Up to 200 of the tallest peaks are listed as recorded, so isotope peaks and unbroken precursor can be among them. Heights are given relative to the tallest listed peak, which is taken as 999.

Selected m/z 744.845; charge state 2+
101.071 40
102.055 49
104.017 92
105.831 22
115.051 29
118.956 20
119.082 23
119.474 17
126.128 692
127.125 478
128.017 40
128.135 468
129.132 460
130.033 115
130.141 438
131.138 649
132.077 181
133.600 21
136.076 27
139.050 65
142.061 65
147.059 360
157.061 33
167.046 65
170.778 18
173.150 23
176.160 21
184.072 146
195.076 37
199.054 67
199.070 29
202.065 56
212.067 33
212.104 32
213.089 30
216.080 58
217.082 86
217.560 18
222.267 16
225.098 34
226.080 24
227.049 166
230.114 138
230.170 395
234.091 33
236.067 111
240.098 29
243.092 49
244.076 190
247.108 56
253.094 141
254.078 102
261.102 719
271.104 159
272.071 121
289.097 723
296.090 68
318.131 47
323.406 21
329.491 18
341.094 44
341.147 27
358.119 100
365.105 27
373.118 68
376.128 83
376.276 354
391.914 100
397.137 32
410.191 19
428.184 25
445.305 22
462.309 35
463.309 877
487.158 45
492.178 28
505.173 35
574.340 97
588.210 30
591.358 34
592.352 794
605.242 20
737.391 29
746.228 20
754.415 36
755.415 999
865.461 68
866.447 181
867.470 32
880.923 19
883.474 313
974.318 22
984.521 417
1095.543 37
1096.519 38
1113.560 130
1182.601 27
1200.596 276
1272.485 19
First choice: NC(pam)SETQYESK(tmt)
P(correct): 0.99
Competing matches: none in contention
Mods: propionamide on C2 and a TMT 6/10/11-plex tag on K10 | Chemical formula: C58[13C]4H98N15[15N]O24S | Share of listed intensity explained: 74% | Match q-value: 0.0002 | Taxon: Mus musculus
Ions assigned:
- 376.276: y1
- 463.309: y2
- 592.352: y3
- 755.415: y4
- 883.474: y5
- 984.521: y6
- 1113.560: y7
- 1200.596: y8
- 289.097: b2
- 376.128: b3
- 505.173: b4
- 574.340: y3-H2O
- 865.461: y5-H2O
- 866.447: y5-NH3
- 272.071: b2-NH3
- 358.119: b3-H2O
- 487.158: b4-H2O
- 588.210: b5-H2O
- 261.102: a2
- 199.070: internal SE-H2O
- 212.104: internal TQ-H2O
- 217.082: internal SE
- 230.114: internal TQ
- 318.131: internal SET
- 492.178: internal C(pam)SET
- 101.071: Imm-Q
- 102.055: Imm-E
- 136.076: Imm-Y
- 230.170: cleaved tag
- 126.128: reporter
- 127.125: reporter
- 128.135: reporter
- 129.132: reporter
- 130.141: reporter
- 131.138: reporter

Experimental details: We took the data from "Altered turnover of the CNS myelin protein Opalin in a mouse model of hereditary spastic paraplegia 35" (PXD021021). The sample derives from Mus musculus. Digest: trypsin. Which instrument? LTQ Orbitrap Velos. The software merged each recognised isotope cluster into one peak at charge 1.